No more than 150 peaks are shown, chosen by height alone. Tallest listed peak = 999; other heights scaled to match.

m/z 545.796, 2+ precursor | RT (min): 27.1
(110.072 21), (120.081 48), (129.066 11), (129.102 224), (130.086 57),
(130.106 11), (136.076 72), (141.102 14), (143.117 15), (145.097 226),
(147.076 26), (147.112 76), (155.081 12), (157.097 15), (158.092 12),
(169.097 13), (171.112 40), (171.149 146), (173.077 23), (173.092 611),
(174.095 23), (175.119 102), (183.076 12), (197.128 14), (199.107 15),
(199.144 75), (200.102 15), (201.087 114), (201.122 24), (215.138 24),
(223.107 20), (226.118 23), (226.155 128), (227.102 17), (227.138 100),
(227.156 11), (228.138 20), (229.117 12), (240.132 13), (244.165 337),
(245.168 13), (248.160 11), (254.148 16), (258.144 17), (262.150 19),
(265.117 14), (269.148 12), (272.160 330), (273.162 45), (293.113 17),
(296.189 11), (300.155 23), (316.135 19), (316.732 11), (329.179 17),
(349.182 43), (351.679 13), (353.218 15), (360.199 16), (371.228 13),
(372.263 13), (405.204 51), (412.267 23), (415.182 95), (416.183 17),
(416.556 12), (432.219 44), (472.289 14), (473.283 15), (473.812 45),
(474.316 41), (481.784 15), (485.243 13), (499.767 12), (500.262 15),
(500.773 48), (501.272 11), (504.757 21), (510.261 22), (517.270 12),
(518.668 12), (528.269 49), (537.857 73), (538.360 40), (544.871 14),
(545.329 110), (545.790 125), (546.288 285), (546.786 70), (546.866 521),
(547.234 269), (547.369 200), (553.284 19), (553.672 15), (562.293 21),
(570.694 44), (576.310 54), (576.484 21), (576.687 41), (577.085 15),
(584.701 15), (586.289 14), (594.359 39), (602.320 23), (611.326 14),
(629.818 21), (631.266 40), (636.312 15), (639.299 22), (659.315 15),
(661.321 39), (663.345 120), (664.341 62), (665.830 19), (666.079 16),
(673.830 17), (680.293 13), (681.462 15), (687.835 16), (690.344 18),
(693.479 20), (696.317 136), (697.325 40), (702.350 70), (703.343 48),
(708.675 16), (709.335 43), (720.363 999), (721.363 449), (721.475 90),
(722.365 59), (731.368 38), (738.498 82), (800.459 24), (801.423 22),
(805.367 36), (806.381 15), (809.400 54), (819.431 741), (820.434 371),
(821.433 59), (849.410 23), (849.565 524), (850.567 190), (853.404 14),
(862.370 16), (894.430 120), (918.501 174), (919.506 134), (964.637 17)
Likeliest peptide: TAVVGSNLSSR (confidence 99%)
Molecular formula: C44H79N15O17; Monoisotopic mass: 1089.5778 Da; Bonds covered: 8 of 10; From protein: Little elongation complex subunit 2 (ICE2, Q659A1); Location: 592-602; Precursor neutral mass: 1089.577 Da; Residues the ladder does not order: T1-A2, N7-L8
Assigned peaks: 175.119 y1, 262.150 y2, 349.182 y3, 576.310 y5, 663.345 y6, 720.363 y7, 819.431 y8, 918.501 y9, 173.092 b2, 272.160 b3, 371.228 b4, 158.092 y1-NH3, 702.350 y7-H2O, 703.343 y7-NH3, 351.679 y7-H2O++, 801.423 y8-H2O, 155.081 b2-H2O, 254.148 b3-H2O, 353.218 b4-H2O, 145.097 a2, 244.165 a3, 129.102 int VG-CO, 143.117 int AV-CO, 157.097 int VG, 171.112 int AV, 171.149 int VV-CO, 199.144 int VV, 201.122 int LS, 130.106 int VG-CO 13C, 174.095 b2 13C, 245.168 a3 13C, 273.162 b3 13C, 721.363 y7 13C, 722.365 y7 13C2, 820.434 y8 13C, 821.433 y8 13C2, 919.506 y9 13C

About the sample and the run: The analysed material came from Homo sapiens. Protease for the digest: trypsin. The data were collected using HCD fragmentation.